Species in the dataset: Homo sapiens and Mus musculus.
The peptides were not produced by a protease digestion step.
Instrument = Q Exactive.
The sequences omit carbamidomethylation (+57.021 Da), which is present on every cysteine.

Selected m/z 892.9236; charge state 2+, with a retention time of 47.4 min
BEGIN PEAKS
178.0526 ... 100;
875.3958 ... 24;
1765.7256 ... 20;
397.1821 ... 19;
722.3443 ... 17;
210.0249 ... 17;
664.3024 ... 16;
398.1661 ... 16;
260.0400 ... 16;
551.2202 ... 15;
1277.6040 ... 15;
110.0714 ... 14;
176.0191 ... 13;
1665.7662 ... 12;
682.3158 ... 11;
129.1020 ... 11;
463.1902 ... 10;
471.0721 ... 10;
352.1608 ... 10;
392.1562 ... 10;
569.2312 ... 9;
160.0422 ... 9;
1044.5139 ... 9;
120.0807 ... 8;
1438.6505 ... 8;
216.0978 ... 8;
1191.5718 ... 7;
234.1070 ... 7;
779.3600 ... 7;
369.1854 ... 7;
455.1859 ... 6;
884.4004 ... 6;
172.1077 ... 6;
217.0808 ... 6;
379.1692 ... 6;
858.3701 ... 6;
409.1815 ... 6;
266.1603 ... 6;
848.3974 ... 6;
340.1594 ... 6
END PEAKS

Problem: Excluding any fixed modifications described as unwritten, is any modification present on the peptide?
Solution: No reportable modification.

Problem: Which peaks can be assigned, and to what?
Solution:
234.1070: y2 +NT
266.1603: b2 +HK
848.3974: b7
1044.5139: b9 +PV
1191.5718: b10 +F
1438.6505: b12 +SC
1665.7662: b14 +LN
216.0978: y2-H2O
217.0808: y2-NH3
884.4004: precursor-NH3 2+
110.0714: imm. H
120.0807: imm. F

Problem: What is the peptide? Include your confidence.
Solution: HKFYNTGPVFSCLNT (prob. 0.99)

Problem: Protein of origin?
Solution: Urocortin-3 (Ucn3, Q924A4, Mus musculus), residues 24 to 38.

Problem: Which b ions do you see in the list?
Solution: b2, b7, b9, b10, b12 and b14.

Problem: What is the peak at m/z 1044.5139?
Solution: At m/z 1044.5139: b9, corresponding to the first 9 residues (HKFYNTGPV), charge 1+.

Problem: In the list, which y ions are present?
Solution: y2.